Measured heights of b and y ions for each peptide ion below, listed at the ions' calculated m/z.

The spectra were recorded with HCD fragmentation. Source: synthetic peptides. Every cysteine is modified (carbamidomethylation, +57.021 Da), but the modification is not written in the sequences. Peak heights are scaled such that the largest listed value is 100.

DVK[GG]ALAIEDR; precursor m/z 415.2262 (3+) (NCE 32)
175.119	78	y1
215.103	14	b2
229.124	4	b3 2+
266.640	4	y4 2+
290.146	59	y2
413.245	10	b7 2+
419.188	100	y3
457.241	13	b3
528.278	13	b4
532.273	62	y4
535.280	5	b9 2+
603.310	65	y5
641.362	5	b5
712.399	4	b6
716.394	11	y6
787.431	5	y7

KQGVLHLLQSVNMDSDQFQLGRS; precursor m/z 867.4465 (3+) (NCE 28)
106.050	4	y1
257.161	11	b2
262.151	9	y2
319.172	100	y3
332.200	55	b6 2+
388.742	52	b7 2+
413.251	11	b4
418.225	5	y7 2+
432.257	73	y4
445.285	46	b8 2+
509.314	87	b9 2+
526.335	29	b5
552.830	90	b10 2+
560.315	66	y5
602.364	41	b11 2+
659.385	94	b12 2+
663.394	56	b6
707.383	80	y6
724.906	27	b13 2+
776.478	50	b7
782.419	31	b14 2+
825.935	9	b15 2+
835.442	78	y7
883.449	19	b16 2+
889.562	51	b8
947.478	22	b17 2+
950.469	51	y8
1017.620	29	b9
1021.012	15	b18 2+
1037.501	85	y9
1038.002	8	y18 2+
1085.042	10	b19 2+
1104.652	12	b10
1141.583	9	b20 2+
1152.528	98	y10
1172.589	12	y21 2+
1203.721	16	b11
1283.568	40	y11
1317.764	7	b12
1397.611	46	y12
1496.680	7	y13

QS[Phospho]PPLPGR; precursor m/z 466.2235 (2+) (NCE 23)
175.119	3	y1
232.140	4	y2
296.064	14	b2
318.695	31	y6 2+
329.193	100	y3
442.277	5	y4
539.330	23	y5
603.254	3	b5
636.383	31	y6
803.381	2	y7

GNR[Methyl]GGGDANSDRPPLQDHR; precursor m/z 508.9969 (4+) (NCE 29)
156.593	2	y2 2+
175.119	10	y1
278.135	2	y4 2+
312.178	100	y2
314.644	21	b7 2+
342.188	3	b3
350.162	13	b8 2+
391.178	14	b12 3+
399.210	2	b4
407.184	5	b9 2+
407.543	2	y10 3+
423.529	2	b13 3+
427.205	16	y3
431.730	2	y7 2+
445.557	4	y11 3+
450.700	2	b10 2+
456.231	8	b5
509.781	18	y8 2+
513.253	16	b6
555.263	26	y4
567.294	29	y9 2+
586.264	21	b12 2+
610.810	85	y10 2+
628.280	76	b7
634.790	3	b13 2+
659.320	43	y18 3+
667.832	66	y11 2+
699.317	39	b8
703.350	10	y12 2+
739.858	11	b15 2+
813.360	5	b9
861.401	2	b17 2+
862.453	6	y7

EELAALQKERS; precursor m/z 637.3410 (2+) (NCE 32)
259.092	75	b2
262.151	9	y2
372.177	28	b3
380.719	6	y6 2+
391.194	13	y3
416.238	23	y7 2+
443.214	14	b4
451.756	27	y8 2+
508.298	44	y9 2+
514.251	9	b5
519.289	33	y4
572.820	15	y10 2+
584.820	10	b10 2+
647.347	57	y5
760.431	72	y6
831.468	100	y7
902.505	100	y8
1015.589	40	y9